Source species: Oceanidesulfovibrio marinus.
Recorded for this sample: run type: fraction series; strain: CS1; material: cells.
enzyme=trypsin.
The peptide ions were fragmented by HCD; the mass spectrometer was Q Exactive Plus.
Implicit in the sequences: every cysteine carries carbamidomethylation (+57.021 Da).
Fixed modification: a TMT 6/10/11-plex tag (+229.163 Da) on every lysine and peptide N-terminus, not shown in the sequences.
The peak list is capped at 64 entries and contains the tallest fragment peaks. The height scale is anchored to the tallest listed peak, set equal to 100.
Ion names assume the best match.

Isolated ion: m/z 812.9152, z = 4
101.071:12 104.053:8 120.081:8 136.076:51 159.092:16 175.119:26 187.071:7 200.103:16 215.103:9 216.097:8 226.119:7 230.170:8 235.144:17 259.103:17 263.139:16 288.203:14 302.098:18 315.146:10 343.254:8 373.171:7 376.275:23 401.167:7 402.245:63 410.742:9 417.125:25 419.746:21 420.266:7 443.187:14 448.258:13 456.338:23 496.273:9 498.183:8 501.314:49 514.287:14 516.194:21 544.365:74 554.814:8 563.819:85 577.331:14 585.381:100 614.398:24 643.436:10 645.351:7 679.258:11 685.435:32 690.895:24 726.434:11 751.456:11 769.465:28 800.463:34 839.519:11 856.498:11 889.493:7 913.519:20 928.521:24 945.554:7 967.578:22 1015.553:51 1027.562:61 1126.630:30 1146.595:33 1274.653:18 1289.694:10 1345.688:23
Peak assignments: 175.12: y1, 288.20: y2, 402.25: y3, 501.31: y4, 614.40: y5, 685.44: y6, 800.46: y7, 928.52: y8, 1015.55: y9, 1146.60: y10, 1274.65: y11, 1345.69: y12, 343.25: b1, 456.34: b2, 585.38: b3, 769.47: b5, 856.50: b6, 913.52: b7, 1027.56: b8, 1126.63: b9, 1289.69: b10, 751.46: b5-H2O, 187.07: internal-GE, 200.10: internal-AQ, 215.10: internal-VD, 216.10: internal-SQ, 235.14: internal-VY-CO, 259.10: internal-SGN, 263.14: internal-VY, 302.10: internal-DGE, 401.17: internal-EPSS, 417.13: internal-DGED, 443.19: internal-PSSGN, 101.07: Imm-Q, 104.05: Imm-M, 136.08: Imm-Y, 230.17: intact tag
Proposed peptide: LIEPSSGNVYVDGEDVAQMSQDALVNLR
Estimated probability: 99%
Elemental formula: C136[13C]4H227N36[15N]O49S; Error: +2.6 ppm; Intensity explained: 67%; Bonds covered: 21 of 27; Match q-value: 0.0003; Measured neutral mass: 3247.632 Da; Order not fixed by the main ion series: P4-S5, V11-V16
Another precursor seems to contribute: SPAQILQWQVLSNTVPAK, charge 3, m/z 813.48; its peaks: 376.28: y1, 544.37: y3, 643.44: y4, 726.43: b5, 839.52: b6, 945.55: y7, 967.58: b7